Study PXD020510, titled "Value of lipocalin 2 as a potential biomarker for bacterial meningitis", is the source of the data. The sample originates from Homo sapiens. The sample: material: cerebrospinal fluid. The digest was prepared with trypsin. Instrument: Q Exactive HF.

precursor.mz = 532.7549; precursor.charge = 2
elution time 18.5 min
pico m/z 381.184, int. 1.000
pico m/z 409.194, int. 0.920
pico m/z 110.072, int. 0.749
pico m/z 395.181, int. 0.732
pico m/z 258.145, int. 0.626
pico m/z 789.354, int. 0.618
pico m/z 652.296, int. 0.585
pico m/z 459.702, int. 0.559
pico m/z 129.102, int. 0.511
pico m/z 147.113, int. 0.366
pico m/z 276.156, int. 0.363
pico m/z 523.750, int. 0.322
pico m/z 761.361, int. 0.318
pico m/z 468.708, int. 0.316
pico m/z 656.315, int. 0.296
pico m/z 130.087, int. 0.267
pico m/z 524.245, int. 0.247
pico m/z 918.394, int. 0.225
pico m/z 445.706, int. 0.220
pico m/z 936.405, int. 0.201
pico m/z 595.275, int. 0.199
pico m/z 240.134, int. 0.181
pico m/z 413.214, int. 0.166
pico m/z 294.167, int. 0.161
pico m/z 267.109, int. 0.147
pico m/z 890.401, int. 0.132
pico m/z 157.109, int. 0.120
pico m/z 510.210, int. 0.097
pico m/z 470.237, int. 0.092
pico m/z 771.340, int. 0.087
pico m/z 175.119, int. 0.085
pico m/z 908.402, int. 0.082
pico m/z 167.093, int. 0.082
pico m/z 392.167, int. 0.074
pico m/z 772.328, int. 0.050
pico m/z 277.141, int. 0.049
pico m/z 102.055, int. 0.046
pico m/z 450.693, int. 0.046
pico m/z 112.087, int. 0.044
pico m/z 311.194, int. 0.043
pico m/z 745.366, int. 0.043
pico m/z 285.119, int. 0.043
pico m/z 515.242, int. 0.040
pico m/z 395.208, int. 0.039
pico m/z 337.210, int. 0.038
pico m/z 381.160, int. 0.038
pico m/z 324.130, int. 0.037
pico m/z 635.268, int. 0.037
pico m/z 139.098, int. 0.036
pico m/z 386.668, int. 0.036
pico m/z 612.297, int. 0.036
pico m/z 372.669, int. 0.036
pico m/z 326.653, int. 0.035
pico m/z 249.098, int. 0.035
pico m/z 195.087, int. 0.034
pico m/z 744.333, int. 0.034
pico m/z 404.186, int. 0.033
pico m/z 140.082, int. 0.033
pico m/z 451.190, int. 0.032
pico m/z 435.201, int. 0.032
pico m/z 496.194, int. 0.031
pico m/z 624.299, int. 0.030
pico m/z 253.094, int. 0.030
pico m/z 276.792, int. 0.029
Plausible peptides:
* RHDWGHEK [0.99]
Theoretical neutral mass: 1063.4948 Da
Error: +0.4 ppm
Matched intensity: 79%
Bond coverage: 7 of 7
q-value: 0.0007
Protein: Kininogen-1 (KNG1, P01042)
Protein positions: 428-435
Organism: Homo sapiens
Precursor neutral mass: 1063.495 Da
Fragment ions: imm(E) at 102.055, imm(H) at 110.072, imm(R-17) at 112.087, y1-18 at 129.102, y1-17 at 130.087, y1 at 147.113, internal GH-28 at 167.093, internal GH at 195.087, internal HE-18 at 249.098, internal HD at 253.094, y2-18 at 258.145, internal HE at 267.109, y2 at 276.156, b2-17 at 277.141, b2 at 294.167, internal GHE at 324.130, b5^2 at 326.653, b6-17^2 at 386.668, b3-17 at 392.167, b6^2 at 395.181, y3-18 at 395.208, b3 at 409.194, y3 at 413.214, b7-18^2 at 450.693, b7-17^2 at 451.190, b7^2 at 459.702, y4 at 470.237, internal HDWG at 496.194, internal WGHE at 510.210, precursor-18^2 at 523.750, precursor-17^2 at 524.245, b4 at 595.275, a5 at 624.299, b5-17 at 635.268, b5 at 652.296, y5 at 656.315, a6 at 761.361, y6 at 771.340, b6-17 at 772.328, b6 at 789.354, a7 at 890.401, y7 at 908.402, b7 at 918.394